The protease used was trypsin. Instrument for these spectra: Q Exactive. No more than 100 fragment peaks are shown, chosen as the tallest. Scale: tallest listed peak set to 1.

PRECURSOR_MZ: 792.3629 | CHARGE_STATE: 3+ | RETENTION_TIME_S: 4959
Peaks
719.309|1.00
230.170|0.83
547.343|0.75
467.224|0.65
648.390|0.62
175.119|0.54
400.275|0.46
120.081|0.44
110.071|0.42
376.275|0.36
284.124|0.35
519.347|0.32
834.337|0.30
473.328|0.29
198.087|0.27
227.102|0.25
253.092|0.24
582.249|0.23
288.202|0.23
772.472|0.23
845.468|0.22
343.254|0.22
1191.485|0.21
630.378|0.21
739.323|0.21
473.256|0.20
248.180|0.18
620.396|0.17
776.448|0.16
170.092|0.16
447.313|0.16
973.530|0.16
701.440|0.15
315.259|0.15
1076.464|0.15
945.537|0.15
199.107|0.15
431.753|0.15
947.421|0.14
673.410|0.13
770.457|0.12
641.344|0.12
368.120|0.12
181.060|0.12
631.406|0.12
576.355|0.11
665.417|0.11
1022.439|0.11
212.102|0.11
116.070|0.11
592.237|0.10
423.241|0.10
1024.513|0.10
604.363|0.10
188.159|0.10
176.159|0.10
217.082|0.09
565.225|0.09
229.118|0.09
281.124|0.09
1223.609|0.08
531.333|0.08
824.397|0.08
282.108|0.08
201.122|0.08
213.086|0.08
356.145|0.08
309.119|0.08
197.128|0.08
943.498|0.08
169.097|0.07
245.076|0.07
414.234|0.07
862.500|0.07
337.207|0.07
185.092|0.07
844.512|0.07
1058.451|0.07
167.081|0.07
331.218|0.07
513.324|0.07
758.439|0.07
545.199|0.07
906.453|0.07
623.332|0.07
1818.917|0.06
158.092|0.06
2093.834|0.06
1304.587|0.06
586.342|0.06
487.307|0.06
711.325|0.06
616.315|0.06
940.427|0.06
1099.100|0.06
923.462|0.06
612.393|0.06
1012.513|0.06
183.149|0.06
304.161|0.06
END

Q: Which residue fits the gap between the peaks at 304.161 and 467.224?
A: A gap of 163.063 fits tyrosine (Y), residue mass 163.063.

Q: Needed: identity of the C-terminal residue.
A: It is arginine (R).

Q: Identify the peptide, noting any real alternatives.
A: [+229.1629]-LGFTQS[+79.9663]QIDEIDHDYER (confident, 99%)

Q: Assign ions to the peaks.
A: 110.071 -> imm(H), 120.081 -> imm(F), 158.092 -> y1-17, 175.119 -> y1, 201.122 -> internal ID-28, 217.082 -> internal DE-28, 229.118 -> internal ID, 230.170 -> cleaved tag, 245.076 -> internal DE, 253.092 -> internal DH, 304.161 -> y2, 315.259 -> a1, 343.254 -> b1, 368.120 -> internal DHD, 400.275 -> b2, 467.224 -> y3, 519.347 -> a3, 545.199 -> internal HDYE, 547.343 -> b3, 565.225 -> y4-17, 582.249 -> y4, 620.396 -> a4, 630.378 -> b4-18, 648.390 -> b4, 719.309 -> y5, 758.439 -> b5-18, 776.448 -> b5, 834.337 -> y6, 845.468 -> b6-98, 947.421 -> y7, 973.530 -> b7-98, 1058.451 -> y8-18, 1076.464 -> y8, 1191.485 -> y9

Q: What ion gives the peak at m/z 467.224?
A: m/z 467.224 is y3: the last 3 residues (YER), charge 1+.

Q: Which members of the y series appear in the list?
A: y1, y2, y3, y4, y5, y6, y7, y8 and y9.